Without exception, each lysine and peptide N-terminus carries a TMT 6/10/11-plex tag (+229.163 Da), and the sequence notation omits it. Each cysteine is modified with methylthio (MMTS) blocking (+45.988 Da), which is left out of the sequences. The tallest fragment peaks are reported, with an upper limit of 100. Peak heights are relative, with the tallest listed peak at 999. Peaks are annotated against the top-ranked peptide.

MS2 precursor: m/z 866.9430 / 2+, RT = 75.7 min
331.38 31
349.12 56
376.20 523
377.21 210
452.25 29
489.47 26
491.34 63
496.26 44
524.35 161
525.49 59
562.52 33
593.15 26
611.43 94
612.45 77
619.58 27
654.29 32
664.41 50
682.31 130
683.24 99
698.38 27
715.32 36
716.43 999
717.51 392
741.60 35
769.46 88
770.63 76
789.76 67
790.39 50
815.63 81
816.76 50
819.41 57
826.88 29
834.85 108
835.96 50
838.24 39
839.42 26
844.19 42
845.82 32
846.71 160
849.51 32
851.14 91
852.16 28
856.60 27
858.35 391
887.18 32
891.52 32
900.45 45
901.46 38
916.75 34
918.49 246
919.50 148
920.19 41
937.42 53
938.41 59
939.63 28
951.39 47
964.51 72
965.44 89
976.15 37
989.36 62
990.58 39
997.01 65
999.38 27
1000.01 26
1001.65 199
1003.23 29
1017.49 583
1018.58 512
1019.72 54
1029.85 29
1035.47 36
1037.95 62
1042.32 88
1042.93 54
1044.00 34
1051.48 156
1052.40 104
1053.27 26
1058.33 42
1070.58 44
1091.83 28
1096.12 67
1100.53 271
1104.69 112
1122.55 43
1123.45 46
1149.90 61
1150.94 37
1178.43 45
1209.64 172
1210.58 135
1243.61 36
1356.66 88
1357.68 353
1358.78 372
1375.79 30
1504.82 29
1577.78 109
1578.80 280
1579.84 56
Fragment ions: 376.20 -> y1, 491.34 -> y2, 716.43 -> y5, 815.63 -> y6, 964.51 -> y7, 1051.48 -> y8, 1122.55 -> y9, 1209.64 -> y10, 1356.66 -> y11, 377.21 -> b1, 524.35 -> b2, 611.43 -> b3, 682.31 -> b4, 769.46 -> b5, 918.49 -> b6, 1017.49 -> b7, 1357.68 -> b11, 698.38 -> y5-H2O, 664.41 -> b4-H2O, 900.45 -> b6-H2O, 999.38 -> b7-H2O, 496.26 -> a2, 858.35 -> precursor-H2O++, 525.49 -> b2 isotope, 717.51 -> y5 isotope, 816.76 -> y6 isotope, 919.50 -> b6 isotope, 1052.40 -> y8 isotope, 1210.58 -> y10 isotope, 1358.78 -> b11 isotope
Sequence: FFSASCVPGADK (confidence 0.99)
Mods: only the fixed ones
Elemental formula: C72[13C]8H123N15[15N]2O21S2
Calculated mass: 1731.8730 Da
Mass error: -0.9 ppm
Cleavages seen: 9 of 11
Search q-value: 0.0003
From protein: Lactotransferrin (LTF, P02788)
Location: 171-182
Protein's organism: Homo sapiens
Precursor neutral mass: 1731.871 Da
Order taken from the database: P8-A10

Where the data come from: Sample: Homo sapiens. Sample conditions: material: decellularised tumour scaffold; clinical group: myxoid liposarcoma. The peptides come from proteins digested with trypsin. Instrument and fragmentation method: Orbitrap Fusion, CID. Fragment m/z values are accurate only to about 0.5.